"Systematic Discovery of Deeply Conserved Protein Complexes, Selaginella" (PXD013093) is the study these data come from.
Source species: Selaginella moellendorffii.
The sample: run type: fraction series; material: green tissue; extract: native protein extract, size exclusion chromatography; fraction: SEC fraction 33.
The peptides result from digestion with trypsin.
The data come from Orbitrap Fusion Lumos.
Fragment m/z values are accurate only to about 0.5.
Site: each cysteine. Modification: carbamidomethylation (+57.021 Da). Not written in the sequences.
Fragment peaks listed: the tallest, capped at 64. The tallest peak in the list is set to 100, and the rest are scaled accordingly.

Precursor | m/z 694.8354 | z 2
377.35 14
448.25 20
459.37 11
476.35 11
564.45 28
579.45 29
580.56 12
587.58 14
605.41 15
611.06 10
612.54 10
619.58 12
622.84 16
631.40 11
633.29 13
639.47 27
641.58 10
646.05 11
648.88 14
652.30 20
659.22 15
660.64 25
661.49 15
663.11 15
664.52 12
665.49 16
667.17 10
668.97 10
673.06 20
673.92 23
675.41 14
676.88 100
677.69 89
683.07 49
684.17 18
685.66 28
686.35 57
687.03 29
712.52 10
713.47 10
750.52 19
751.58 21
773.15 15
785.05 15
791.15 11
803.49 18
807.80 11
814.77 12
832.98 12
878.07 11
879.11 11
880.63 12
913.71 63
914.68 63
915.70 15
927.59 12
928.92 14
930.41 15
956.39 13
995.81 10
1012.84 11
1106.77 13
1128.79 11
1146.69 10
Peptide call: FDNVYYQNAVR
Estimated confidence: 98%
Mods: none; Monoisotopic mass: 1387.6521 Da; Mass error: +3.0 ppm; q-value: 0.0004; Measured neutral mass: 1387.656 Da; Order not shown by the fragments: F1-N3, N8-R11
Fragment assignments: 377.35 b(3); 459.37 y(4) or b(4)-NH3; 476.35 b(4); 587.58 y(5); 639.47 b(5); 750.52 y(6); 913.71 y(7); 930.41 b(7); 1012.84 y(8)